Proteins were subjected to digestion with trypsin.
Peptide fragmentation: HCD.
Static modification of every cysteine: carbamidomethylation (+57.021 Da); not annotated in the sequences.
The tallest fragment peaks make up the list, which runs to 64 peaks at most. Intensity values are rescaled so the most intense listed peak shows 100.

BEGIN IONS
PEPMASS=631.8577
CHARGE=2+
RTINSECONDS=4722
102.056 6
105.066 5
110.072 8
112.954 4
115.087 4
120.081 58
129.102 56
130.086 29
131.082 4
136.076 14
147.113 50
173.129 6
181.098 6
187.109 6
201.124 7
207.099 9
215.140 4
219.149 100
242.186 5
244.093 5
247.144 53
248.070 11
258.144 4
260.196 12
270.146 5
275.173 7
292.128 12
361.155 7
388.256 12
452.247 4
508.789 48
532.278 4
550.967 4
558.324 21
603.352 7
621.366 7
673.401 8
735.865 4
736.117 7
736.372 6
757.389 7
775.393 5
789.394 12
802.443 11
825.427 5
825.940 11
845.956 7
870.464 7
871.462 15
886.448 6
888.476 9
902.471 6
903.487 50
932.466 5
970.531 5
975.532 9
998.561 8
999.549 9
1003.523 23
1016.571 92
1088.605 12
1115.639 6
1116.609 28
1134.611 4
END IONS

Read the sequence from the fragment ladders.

With m/z 631.8577 and charge 2+, the precursor has a neutral mass of 1261.701 Da.

y series (read from the C-terminus; start 19.018, water plus a proton):
y1 147.113: +128.095 = K
y2 260.196: +113.083 = L/I
y 388.256: +128.060 = a gap consistent with Q, or A + G
y 673.401: +285.145 = a gap consistent with E + R, or V + W
y 802.443: +129.042 = E
y 903.487: +101.044 = T
y 1016.571: +113.084 = L/I
y 1115.639: +99.068 = V
MH+ - last y ion: 147.07 = F

b-ion series, N-terminus onward, starting at 1.007 (a proton):
b2 247.144: +246.137 = a gap consistent with F + V
b 1003.523: +756.379 = unidentified residues
b 1116.609: +113.086 = L/I
Interval from the last b ion to the full peptide (MH+ less H2O): 128.09 = K

Putting the steps together: FVLTE[gap 285.145][gap 128.060]LK. This is not a full sequence. Mass does not tell L from I, so L stands for either.

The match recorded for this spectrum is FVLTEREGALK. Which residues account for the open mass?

The gap of 285.145 is RE, calculated 285.144.
The gap of 128.060 is GA, calculated 128.059.
Peptide mass: 1261.703 Da (calculated).

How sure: 99%
Peak assignments: 147.11 [y1]; 260.20 [y2]; 388.26 [y4]; 673.40 [y6]; 802.44 [y7]; 903.49 [y8]; 452.25 [y8²⁺]; 1016.57 [y9]; 508.79 [y9²⁺]; 1115.64 [y10]; 558.32 [y10²⁺]; 247.14 [b2]; 1003.52 [b9]; 1116.61 [b10]; 129.10 [y1-H2O]; 130.09 [y1-NH3]; 242.19 [y2-H2O]; 998.56 [y9-H2O]; 999.55 [y9-NH3]; 219.15 [a2]; 1088.61 [a10]; 215.14 [internal-LT]; 102.06 [imm(E)]; 120.08 [imm(F)]